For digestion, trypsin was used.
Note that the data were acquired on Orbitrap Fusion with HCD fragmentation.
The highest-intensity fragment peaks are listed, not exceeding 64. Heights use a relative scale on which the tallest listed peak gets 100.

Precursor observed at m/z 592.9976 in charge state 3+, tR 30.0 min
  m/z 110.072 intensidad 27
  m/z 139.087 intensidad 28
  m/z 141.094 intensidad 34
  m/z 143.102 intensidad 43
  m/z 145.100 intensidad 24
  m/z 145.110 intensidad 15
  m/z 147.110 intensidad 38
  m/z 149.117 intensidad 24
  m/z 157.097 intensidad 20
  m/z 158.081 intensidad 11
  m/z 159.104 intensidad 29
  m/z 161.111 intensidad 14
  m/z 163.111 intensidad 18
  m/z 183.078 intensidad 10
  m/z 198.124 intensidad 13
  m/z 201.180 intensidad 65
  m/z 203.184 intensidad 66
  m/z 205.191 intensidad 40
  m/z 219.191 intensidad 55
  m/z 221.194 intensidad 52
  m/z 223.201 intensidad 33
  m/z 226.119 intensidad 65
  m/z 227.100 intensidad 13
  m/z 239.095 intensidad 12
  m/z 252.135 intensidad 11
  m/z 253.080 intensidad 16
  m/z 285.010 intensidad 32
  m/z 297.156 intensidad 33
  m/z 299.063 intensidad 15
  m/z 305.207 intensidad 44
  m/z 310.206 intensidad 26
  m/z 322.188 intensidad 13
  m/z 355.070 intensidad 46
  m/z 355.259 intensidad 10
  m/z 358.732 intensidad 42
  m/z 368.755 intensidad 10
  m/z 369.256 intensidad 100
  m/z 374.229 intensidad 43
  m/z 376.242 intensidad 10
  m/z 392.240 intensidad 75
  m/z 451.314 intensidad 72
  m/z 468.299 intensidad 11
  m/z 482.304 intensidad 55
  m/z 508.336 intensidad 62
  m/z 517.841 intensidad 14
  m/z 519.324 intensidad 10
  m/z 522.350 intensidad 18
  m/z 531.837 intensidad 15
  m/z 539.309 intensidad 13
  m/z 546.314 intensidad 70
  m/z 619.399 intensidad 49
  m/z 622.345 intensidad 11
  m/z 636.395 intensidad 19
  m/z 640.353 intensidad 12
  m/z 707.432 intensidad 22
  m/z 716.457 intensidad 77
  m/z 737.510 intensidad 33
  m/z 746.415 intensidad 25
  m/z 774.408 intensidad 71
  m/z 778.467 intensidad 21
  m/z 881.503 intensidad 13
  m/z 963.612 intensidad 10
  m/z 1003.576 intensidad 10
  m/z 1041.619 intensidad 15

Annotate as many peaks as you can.
451.314 -> y1 +K(+304.21), 508.336 -> y2 +G, 636.395 -> y3 +Q, 707.432 -> y4 +A, 778.467 -> y5 +A, 1003.576 -> y7 +PQ, 392.240 -> b1 +(+304.21)-S, 546.314 -> b3 +PG, 774.408 -> b5 +PM, 746.415 -> a5, 252.135 -> int. PGP, 297.156 -> int. PQA

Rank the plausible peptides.
  (+304.21)-SPGPMPQAAQGK(+304.21) - very high, 99%

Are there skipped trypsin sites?
Missed sites: 0.

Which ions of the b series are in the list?
b1, b3 and b5.

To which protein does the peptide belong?
Calpain-3 (A0A8D1S4Y0), residues 19 to 30 (shared; other genes: 4).

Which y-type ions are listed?
y1, y2, y3, y4, y5 and y7.